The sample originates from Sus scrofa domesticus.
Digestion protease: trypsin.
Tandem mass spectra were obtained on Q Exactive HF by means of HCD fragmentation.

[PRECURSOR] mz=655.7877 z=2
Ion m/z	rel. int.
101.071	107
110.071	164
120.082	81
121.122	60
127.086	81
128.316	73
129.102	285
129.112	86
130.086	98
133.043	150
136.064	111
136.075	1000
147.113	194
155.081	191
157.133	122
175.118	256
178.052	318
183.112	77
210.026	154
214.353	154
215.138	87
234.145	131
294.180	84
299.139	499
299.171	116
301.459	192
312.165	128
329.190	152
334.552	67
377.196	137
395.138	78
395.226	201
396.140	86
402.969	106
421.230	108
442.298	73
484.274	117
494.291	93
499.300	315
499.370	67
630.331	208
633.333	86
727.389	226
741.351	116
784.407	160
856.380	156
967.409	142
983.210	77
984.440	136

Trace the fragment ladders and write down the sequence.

Given a precursor m/z of 655.7877 and a charge of 2+, the neutral mass equals 1309.561 Da.

y ladder from the C-terminus, baseline water + proton = 19.018:
y1 147.113: +128.095 = K
y2 294.180: +147.067 = F
y3 395.226: +101.046 = T
y4 494.291: +99.065 = V
y6 741.351: +247.060 = a gap that fits C(+57.02) + S (order open)
y7 856.380: +115.029 = D
y8 984.440: +128.060 = Q
The whole peptide (MH+) lies 326.13 above the last y ion, matching a mass that would fit Y + Y

Sequence with mass gaps: (326.13 Da)QD(247.060 Da)VTFK.

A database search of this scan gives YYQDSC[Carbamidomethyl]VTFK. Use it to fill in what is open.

- YY: calculated 326.127, observed 326.13
- SC[Carbamidomethyl]: calculated 247.063, observed 247.060
The peptide's calculated mass is 1309.565 Da.

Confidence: 99%
Explained peaks:
immonium Q	101.071
immonium F	120.082
y1-H2O	129.102
y1-NH3	130.086
immonium C(cam)	133.043
immonium Y	136.075
y1	147.113
y2	294.180
a2	299.139
y3	395.226
y4	494.291
y6	741.351
y7	856.380
y8-NH3	967.409
y8	984.440